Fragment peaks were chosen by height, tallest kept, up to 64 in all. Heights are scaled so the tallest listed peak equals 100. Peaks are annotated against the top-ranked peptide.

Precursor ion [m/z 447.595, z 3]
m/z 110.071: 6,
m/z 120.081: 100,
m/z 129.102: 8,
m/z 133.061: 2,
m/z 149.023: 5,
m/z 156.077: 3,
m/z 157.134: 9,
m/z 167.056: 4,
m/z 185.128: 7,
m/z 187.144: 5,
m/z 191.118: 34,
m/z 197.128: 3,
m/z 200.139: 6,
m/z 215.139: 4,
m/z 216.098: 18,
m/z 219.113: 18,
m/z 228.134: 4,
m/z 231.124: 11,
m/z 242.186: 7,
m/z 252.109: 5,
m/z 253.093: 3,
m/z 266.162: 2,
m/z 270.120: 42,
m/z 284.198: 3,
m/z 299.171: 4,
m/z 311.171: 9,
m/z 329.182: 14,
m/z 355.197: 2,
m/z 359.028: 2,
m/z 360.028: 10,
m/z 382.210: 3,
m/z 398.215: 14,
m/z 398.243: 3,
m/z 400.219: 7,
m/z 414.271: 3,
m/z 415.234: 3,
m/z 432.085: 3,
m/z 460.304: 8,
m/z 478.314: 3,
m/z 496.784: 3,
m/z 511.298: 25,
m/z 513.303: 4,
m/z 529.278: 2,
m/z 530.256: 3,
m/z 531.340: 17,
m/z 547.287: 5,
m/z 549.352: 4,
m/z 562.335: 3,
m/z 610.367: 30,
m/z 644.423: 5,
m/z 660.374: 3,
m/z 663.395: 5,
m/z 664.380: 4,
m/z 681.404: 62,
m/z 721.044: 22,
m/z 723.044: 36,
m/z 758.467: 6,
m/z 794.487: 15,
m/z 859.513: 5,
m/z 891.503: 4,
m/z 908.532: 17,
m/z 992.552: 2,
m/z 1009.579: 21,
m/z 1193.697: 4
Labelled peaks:
  133.061 y1+
  270.120 y2+
  398.215 y3+
  511.298 y4+
  610.367 y5+
  681.404 y6+
  794.487 y7+
  908.532 y8+
  1009.579 y9+
  1193.697 y11+
  219.113 b2+
  547.287 b5+
  660.374 b6+
  252.109 y2-H2O+
  253.093 y2-NH3+
  664.380 y6-NH3+
  891.503 y8-NH3+
  992.552 y9-NH3+
  496.784 y9-NH3++
  415.234 b4-H2O+
  529.278 b5-H2O+
  530.256 b5-NH3+
  191.118 a2+
  157.134 AL-CO internal
  185.128 AL internal
  187.144 LT-CO internal
  197.128 LT-H2O internal
  200.139 NI-CO internal
  215.139 LT internal
  216.098 TN internal
  228.134 NI internal
  242.186 LK internal
  266.162 KH internal
  284.198 IAV internal
  299.171 NIA internal
  311.171 LTN-H2O internal
  329.182 LTN internal
  398.243 NIAV internal
  400.219 ALTN internal
  478.314 VLKH internal
  110.071 imm. H
  120.081 imm. F
Top candidate: FALTNIAVLKHN
How sure: very strong, 99%
Molecular formula: C62H101N17O16 | Theoretical neutral mass: 1339.7612 Da | Intensity explained: 76% | Backbone bonds with an ion: 11 of 11 | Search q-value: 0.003 | Protein match: HLA class II histocompatibility antigen, DQ alpha 1 chain (HLA-DQA1, P01909) | Organism: Homo sapiens

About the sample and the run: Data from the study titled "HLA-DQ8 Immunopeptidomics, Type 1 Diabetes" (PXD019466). The sample analysed here came from Homo sapiens. Peptides presented by HLA-DQ8 were immunopurified from one EBV-transformed B lymphoblastoid cell line to identify linear, spliced and modified peptides. The design is a single sample split into HPLC fractions, with no comparison between conditions. Conditions of this sample: material: B lymphoblastoid cells (EBV-transformed), HLA-DQ8 immunopurified peptides; extract: anti-HLA-DQ immunoaffinity, acid elution. These are peptides measured without any protease digest. Mass spectrometer used: Orbitrap Fusion.